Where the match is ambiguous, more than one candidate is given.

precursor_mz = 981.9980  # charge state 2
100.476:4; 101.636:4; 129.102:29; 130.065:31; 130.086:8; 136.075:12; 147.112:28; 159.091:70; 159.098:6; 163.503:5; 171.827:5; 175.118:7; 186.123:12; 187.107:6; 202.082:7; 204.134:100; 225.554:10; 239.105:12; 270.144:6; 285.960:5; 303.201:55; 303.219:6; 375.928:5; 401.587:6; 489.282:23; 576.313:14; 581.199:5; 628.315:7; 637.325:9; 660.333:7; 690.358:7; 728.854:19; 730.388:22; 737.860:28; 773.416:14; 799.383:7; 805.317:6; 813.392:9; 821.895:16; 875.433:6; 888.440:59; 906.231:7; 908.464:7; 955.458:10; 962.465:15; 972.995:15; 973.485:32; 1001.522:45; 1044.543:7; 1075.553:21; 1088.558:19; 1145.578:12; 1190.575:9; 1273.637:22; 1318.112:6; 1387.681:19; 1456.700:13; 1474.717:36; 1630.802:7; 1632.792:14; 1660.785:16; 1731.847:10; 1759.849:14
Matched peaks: y1 at 147.112; y2 at 204.134; y3 at 303.201; y4 at 489.282; y5 at 576.313; y6 at 690.358; y8 at 875.433; y9 at 962.465; y10 at 1075.553; y11 at 1190.575; y13 2+ at 730.388; b6 at 660.333; b7 at 773.416; b8 at 888.440; b9 at 1001.522; b10 at 1088.558; b11 at 1145.578; b12 at 1273.637; b12 2+ at 637.325; b13 at 1387.681; b14 at 1474.717; b14 2+ at 737.860; b15 at 1660.785; b16 at 1759.849; y1-H2O at 129.102; y1-NH3 at 130.086; y2-H2O at 186.123; y2-NH3 at 187.107; b3-H2O at 270.144; b12-H2O 2+ at 628.315; b14-H2O at 1456.700; b14-H2O 2+ at 728.854; b15-H2O 2+ at 821.895; a15 at 1632.792; prec-H2O 2+ at 972.995; prec-NH3 2+ at 973.485; internal NS at 202.082; immonium W at 159.091
Assignment: SSLTDRIDISGQNSWVGK
Probability correct: 0.99
Theoretical neutral mass: 1961.9807 Da | Mass error: +0.4 ppm | Explained intensity: 81% | Backbone bonds with an ion: 13 of 17 | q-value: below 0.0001 | Order taken from the database: S1-D5

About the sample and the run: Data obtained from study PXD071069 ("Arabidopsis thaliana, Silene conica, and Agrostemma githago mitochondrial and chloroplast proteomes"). Conditions of this sample: organism: Arabidopsis thaliana; strain: Col-0; material: purified chloroplasts from rosette leaves; time: about 9 weeks after sowing; medium: potting mix, short day (10 h light); extract: PreOmics iST lysis, S-trap tryptic digest. The proteins had been digested by trypsin. Setup: Q Exactive HF, HCD.